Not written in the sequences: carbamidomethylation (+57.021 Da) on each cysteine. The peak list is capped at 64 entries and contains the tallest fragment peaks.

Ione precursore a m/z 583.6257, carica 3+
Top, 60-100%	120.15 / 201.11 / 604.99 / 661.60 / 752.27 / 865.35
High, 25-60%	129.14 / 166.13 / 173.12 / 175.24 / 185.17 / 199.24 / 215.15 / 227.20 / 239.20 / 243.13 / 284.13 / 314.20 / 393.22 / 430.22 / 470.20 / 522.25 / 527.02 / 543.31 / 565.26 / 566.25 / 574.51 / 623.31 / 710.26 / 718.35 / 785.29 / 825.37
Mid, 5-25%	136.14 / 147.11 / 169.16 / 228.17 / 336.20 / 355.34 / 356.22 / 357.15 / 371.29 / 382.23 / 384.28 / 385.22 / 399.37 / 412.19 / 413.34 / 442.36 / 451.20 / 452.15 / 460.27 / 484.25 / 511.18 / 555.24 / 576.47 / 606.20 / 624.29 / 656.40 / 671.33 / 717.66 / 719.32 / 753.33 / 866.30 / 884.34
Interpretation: (+42.01)-MQQLQNVIETAFER (0.99)
Mods: acetylation on the N-terminus | Elemental formula: C75H121N21O25S | Calculated mass: 1747.8563 Da | Precursor mass error: -0.6 ppm | Cleavages seen: 10 of 13 | Residues whose order the peaks leave open: M1-Q3, F12-E13
Ions assigned: 175.24 (y1 +R), 451.20 (y3 +FE), 522.25 (y4 +A), 623.31 (y5 +T), 752.27 (y6 +E), 865.35 (y7 +I), 430.22 (b3 +(+42.01)-MQQ), 543.31 (b4 +L), 671.33 (b5 +Q), 785.29 (b6 +N), 884.34 (b7 +V), 284.13 (b2-H2O), 412.19 (b3-H2O), 120.15 (F immonium), 624.29 (y5 M+1), 753.33 (y6 M+1), 866.30 (y7 M+1)

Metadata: The analysed material came from Salmonella phage SPN3US. Digestion was done with trypsin. The data come from Orbitrap Fusion Lumos. Fragment tolerance: 0.5 m/z.